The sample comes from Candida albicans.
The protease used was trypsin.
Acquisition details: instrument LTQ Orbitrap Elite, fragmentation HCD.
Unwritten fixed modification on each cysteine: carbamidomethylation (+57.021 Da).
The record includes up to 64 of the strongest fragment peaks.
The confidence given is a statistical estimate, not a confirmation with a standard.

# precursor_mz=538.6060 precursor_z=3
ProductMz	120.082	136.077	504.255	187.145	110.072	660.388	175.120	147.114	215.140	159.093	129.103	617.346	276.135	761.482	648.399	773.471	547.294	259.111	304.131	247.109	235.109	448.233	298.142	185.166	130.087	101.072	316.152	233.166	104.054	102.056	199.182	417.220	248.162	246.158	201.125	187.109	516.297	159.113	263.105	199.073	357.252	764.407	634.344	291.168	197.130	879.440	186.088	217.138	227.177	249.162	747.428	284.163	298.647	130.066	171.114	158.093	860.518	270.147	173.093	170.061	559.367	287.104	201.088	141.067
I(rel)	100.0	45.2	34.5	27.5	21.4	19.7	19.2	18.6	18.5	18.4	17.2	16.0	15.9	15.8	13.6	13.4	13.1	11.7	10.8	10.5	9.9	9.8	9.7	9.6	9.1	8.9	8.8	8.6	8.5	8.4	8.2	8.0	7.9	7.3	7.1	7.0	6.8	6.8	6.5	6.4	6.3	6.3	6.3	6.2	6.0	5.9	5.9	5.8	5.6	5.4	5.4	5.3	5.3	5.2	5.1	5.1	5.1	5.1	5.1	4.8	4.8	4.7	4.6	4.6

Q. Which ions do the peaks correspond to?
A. 175.120 [y1]; 417.220 [y3]; 504.255 [y4]; 617.346 [y5]; 764.407 [y6]; 879.440 [y7]; 186.088 [b2]; 158.093 [a2]; 101.072 [imm Q]; 120.082 [imm F]; 136.077 [imm Y]

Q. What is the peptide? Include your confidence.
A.
1. ANTATLYDFLSQNR - almost certain

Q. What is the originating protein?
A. Small ribosomal subunit protein mS29 (CAALFM_C602370CA, A0A1D8PPW1), residues 265 to 278.

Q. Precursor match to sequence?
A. Expected m/z 538.6021; deviation +7.2 ppm.

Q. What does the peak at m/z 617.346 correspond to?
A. The peak at m/z 617.346 comes from y5, that is, the last 5 residues (LSQNR), charge 1+.